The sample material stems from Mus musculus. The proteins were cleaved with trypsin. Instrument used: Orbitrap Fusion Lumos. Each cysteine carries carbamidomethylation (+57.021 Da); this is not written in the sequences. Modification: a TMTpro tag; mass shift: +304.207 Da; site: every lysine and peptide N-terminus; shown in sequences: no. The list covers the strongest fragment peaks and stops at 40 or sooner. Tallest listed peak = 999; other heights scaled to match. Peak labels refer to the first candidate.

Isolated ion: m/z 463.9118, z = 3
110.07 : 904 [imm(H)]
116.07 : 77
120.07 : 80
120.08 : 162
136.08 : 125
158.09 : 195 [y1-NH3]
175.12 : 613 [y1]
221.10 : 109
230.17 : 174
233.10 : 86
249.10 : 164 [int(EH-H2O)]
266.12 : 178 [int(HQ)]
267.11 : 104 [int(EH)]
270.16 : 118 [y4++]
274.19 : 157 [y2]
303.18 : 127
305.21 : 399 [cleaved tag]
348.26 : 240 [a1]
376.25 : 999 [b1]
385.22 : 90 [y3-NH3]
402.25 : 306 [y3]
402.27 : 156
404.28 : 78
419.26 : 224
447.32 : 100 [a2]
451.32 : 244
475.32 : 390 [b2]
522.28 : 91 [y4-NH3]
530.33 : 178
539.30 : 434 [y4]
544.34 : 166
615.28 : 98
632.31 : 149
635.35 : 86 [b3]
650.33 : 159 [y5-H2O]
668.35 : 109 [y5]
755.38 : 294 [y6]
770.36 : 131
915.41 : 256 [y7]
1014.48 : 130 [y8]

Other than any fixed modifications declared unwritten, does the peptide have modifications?
Negative.

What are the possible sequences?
{"AVCSEHQVR": 0.99}

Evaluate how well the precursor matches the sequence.
Compared with the calculated m/z (463.9125), the error amounts to -1.4 ppm.